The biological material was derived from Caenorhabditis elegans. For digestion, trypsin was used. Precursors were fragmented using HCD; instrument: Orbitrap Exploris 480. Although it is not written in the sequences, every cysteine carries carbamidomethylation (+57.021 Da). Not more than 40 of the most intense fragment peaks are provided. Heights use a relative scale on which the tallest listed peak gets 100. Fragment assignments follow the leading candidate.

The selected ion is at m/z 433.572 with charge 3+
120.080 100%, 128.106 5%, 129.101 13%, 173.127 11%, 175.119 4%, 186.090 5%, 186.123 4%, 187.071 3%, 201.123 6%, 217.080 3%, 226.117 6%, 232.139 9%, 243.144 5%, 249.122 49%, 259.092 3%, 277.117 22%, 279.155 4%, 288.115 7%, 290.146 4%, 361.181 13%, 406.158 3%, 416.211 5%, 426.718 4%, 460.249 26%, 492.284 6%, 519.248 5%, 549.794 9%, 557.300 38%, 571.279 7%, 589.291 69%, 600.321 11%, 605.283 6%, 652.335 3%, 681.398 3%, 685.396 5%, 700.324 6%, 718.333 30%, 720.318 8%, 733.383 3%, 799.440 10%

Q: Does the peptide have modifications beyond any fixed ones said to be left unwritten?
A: No modifications to list.

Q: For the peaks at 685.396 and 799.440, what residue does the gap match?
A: Observed 114.044, residue mass 114.043, matched to asparagine (N).

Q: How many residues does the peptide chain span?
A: 12 residues.

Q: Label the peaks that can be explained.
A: 175.119 -> y1 | 460.249 -> y4 | 557.300 -> y5 | 279.155 -> y5 2+ | 685.396 -> y6 | 799.440 -> y7 | 492.284 -> y9 2+ | 549.794 -> y10 2+ | 600.321 -> y11 2+ | 201.123 -> b2 | 173.127 -> a2 | 288.115 -> TDA internal

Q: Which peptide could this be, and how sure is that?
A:
1) VTDALNKPPTSR: confident, 99%

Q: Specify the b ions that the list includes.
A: b2.

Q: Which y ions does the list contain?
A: y1, y4, y5, y6, y7, y9, y10 and y11.

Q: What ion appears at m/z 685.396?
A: Assignment for m/z 685.396: y6, i.e. the last 6 residues (KPPTSR), charge 1+.

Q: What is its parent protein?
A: Proteasomal ubiquitin receptor ADRM1 homolog (rpn-13, Q09289), residues 124 to 135.